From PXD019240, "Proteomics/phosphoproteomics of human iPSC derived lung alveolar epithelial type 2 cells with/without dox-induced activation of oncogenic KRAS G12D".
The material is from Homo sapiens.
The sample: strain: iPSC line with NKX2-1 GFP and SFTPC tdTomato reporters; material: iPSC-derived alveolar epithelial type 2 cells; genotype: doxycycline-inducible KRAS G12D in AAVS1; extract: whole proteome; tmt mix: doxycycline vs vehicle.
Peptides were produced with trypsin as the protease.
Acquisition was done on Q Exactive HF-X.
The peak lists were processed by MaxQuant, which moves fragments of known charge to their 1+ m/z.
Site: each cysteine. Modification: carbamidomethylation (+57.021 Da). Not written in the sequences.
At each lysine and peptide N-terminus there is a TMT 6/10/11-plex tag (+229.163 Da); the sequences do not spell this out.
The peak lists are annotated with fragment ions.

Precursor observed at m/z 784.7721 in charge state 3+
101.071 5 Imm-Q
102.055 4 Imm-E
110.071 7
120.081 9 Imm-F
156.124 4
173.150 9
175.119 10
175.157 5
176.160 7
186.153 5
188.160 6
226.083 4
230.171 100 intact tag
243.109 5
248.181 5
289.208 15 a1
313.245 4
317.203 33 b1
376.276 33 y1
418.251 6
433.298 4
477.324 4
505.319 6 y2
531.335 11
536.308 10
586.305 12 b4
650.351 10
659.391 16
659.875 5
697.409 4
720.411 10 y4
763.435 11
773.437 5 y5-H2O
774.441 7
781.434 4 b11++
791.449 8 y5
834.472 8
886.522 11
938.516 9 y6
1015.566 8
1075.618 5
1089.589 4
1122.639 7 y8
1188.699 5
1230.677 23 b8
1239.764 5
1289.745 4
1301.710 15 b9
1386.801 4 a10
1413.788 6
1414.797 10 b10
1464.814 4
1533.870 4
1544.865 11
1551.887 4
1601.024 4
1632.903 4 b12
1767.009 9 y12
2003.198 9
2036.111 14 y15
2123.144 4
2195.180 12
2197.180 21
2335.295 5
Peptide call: SPGDTAKDALFASQEK
ID confidence: high, 99%
Competing matches: n/a
Modifications: only the fixed ones | Calculated monoisotopic mass: 2351.2941 Da | Precursor error: +0.1 ppm | Protein match: Peroxisomal biogenesis factor 19 (PEX19, P40855) | Protein positions: 54-69 | Stretches of unproven order: P2-D4, T5-D8, S13-Q14